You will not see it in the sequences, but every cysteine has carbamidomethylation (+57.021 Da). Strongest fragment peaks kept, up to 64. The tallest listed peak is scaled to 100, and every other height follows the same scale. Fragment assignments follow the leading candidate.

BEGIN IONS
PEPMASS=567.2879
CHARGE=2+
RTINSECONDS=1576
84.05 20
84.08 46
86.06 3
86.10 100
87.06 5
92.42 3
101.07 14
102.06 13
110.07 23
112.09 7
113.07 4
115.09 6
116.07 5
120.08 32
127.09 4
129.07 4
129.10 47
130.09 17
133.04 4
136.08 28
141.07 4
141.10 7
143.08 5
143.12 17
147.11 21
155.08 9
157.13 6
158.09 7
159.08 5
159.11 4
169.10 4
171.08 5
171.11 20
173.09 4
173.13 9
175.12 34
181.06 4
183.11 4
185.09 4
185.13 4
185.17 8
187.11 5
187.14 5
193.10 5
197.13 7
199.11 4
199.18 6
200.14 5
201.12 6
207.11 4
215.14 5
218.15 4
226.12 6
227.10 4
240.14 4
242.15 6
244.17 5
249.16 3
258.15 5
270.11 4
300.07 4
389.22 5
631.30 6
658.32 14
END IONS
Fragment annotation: imm(R-NH3) 112.09, imm(F) 120.08, a2 143.12, y1-NH3 158.09, b2 171.11, y1 175.12, b3 242.15, y3 389.22, y6 658.32
First choice: VAASFPGDVDR (0.98)
Chemical formula: C49H76N14O17 | Bond coverage: 5 of 10 | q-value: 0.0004 | Protein match: Alpha-1,4 glucan phosphorylase (PYGM, A0A286Y5G1) | Location: 415-425 | Residues the ladder does not order: V1-A2, S4-F5, P6-D8, V9-D10

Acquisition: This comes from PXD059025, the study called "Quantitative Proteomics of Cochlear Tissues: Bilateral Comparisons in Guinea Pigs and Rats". Species in the dataset: Rattus norvegicus and Cavia porcellus. Experimental condition: run type: fraction series; material: cochlea (whole tissue); health: healthy; extract: SDS-PAGE in-gel trypsin digest; fraction: gel slice 3. Peptides were produced with trypsin as the protease. Which instrument and fragmentation? Q Exactive and HCD.